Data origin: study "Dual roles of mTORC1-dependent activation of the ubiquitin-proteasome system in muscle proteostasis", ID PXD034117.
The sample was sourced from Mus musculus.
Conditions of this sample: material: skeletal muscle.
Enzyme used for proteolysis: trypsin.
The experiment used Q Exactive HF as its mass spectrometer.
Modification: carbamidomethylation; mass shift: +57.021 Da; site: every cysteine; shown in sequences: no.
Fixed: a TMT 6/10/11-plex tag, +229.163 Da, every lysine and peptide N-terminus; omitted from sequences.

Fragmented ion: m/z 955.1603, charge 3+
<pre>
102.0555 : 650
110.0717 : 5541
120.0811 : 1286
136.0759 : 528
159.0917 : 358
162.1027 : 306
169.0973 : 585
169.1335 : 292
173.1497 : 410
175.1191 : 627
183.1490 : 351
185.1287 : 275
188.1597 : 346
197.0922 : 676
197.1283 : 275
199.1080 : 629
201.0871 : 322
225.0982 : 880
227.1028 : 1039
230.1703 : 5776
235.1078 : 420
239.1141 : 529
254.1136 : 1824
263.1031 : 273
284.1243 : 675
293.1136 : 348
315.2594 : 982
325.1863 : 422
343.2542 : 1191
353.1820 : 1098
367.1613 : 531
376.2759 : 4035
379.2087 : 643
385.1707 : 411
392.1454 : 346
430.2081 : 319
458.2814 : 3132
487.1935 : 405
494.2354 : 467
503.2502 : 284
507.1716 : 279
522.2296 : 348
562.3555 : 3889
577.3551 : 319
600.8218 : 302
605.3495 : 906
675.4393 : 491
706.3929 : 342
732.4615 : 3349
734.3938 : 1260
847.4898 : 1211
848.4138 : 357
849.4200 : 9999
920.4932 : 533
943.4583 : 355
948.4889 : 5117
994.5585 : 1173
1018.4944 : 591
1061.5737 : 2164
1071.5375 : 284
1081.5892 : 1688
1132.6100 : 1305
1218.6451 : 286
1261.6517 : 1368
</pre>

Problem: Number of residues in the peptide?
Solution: Residues: 21.

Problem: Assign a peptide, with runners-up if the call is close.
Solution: IDFEDVIAEPEGTHSFDGIWK - very strong, 99%

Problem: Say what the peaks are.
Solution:
- 376.2759: y1
- 562.3555: y2
- 675.4393: y3
- 732.4615: y4
- 847.4898: y5
- 994.5585: y6
- 1081.5892: y7
- 1218.6451: y8
- 343.2542: b1
- 458.2814: b2
- 605.3495: b3
- 734.3938: b4
- 849.4200: b5
- 948.4889: b6
- 1061.5737: b7
- 1132.6100: b8
- 1261.6517: b9
- 600.8218: y8-H2O++
- 315.2594: a1
- 577.3551: a3
- 706.3929: a4
- 920.4932: a6
- 185.1287: IA internal
- 199.1080: EP-CO internal
- 201.0871: AE internal
- 225.0982: HS internal
- 227.1028: EP internal
- 235.1078: SF internal
- 239.1141: TH internal
- 263.1031: DF internal
- 284.1243: PEG internal
- 385.1707: PEGT internal
- 392.1454: DFE internal
- 487.1935: HSFD internal
- 507.1716: DFED internal
- 522.2296: PEGTH internal
- 102.0555: Imm-E
- 110.0717: Imm-H
- 120.0811: Imm-F
- 159.0917: Imm-W
- 230.1703: tag ion

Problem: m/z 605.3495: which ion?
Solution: Ion: b3. m/z: 605.3495. Corresponds to the first 3 residues (IDF), charge 1+.

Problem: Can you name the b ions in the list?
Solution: b1, b2, b3, b4, b5, b6, b7, b8 and b9.